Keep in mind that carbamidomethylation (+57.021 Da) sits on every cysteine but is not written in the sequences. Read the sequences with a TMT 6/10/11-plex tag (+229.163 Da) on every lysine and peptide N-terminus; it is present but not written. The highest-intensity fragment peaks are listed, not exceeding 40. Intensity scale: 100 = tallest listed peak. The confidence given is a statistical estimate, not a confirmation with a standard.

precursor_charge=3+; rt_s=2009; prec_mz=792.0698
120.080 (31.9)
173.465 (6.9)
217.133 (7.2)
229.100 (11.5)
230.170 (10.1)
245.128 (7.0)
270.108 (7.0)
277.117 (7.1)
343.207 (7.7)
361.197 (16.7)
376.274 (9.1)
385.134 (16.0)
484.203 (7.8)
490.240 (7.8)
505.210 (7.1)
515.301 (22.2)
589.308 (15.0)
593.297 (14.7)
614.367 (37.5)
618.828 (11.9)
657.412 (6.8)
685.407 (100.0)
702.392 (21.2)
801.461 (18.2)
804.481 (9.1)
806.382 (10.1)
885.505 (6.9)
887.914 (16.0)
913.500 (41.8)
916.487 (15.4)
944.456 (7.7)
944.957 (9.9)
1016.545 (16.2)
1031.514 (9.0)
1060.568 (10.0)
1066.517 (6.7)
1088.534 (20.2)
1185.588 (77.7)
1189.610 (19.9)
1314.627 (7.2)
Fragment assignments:
| m/z | ion |
|---|---|
| 120.080 | imm(F) |
| 229.100 | internal-PM |
| 230.170 | cleaved tag |
| 270.108 | internal-PGD |
| 277.117 | internal-FE |
| 361.197 | y2 |
| 385.134 | internal-PGDD |
| 484.203 | internal-PGDDV |
| 490.240 | y3 |
| 505.210 | internal-PMFE |
| 515.301 | b3 |
| 589.308 | y4 |
| 593.297 | y10²⁺ |
| 614.367 | b4 |
| 657.412 | a5 |
| 685.407 | b5 |
| 702.392 | y5 |
| 801.461 | y6 |
| 885.505 | a7 |
| 913.500 | b7 |
| 916.487 | y7 |
| 1031.514 | y8 |
| 1060.568 | b8 |
| 1088.534 | y9 |
| 1185.588 | y10 |
| 1189.610 | b9 |
| 1314.627 | y11 |
Proposed peptide: GVEVAPMFEPGDDVIVEWR 0.99
Modifications: only the fixed ones
Formula: C105[13C]4H165N24[15N]O32S
Theoretical neutral mass: 2373.1878 Da
Protein match: Uracil catabolism protein (CTHT_0027580, G0S764)
Residues: 463-481
Species: Chaetomium thermophilum
Neutral mass: 2373.188 Da
Order not fixed by the main ion series: G1-E3, P6-M7, W18-R19

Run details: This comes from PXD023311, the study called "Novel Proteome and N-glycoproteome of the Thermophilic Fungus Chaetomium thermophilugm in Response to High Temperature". Species sampled: Thermochaetoides thermophila. Digestion of the proteins employed trypsin. Fragment spectra were generated by HCD and measured on Q Exactive Plus.